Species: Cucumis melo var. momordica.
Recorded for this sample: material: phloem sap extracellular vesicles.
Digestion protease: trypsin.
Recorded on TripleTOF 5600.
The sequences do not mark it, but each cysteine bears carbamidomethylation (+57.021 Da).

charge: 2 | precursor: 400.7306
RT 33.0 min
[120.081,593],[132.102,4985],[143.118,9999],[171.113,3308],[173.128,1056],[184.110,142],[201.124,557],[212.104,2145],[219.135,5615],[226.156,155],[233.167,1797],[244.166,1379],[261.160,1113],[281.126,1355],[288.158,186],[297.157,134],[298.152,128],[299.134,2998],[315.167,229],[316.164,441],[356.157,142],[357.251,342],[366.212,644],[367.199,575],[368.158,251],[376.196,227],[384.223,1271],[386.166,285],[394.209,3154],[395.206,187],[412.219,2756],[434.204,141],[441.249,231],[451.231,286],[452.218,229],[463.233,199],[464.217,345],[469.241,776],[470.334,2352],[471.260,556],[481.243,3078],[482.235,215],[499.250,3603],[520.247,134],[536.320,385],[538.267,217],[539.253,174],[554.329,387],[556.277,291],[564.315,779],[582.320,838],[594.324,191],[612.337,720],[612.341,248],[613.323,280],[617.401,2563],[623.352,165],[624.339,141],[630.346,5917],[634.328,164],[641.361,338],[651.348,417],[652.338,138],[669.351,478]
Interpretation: GIPNSISI
Assignment confidence: very likely
PTMs: none | Mass error: +3.3 ppm | Bond coverage: 4 of 7 | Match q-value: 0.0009 | Observed mass: 799.447 Da | Stretches of unproven order: G1-I2, P3-S5
Annotation:
132.102	y1
143.118	a2
171.113	b2
184.110	int. PN-CO
201.124	y2-H2O
212.104	int. PN
219.135	y2
281.126	int. PNS-H2O
297.157	int. NSI-H2O
299.134	int. PNS
315.167	int. NSI
412.219	int. IPNS
451.231	b5-H2O
452.218	b5-NH3
469.241	b5
499.250	int. PNSIS
554.329	a6
564.315	b6-H2O
582.320	b6
612.337	y6-H2O
613.323	y6-NH3
630.346	y6
641.361	a7
651.348	b7-H2O
652.338	b7-NH3
669.351	b7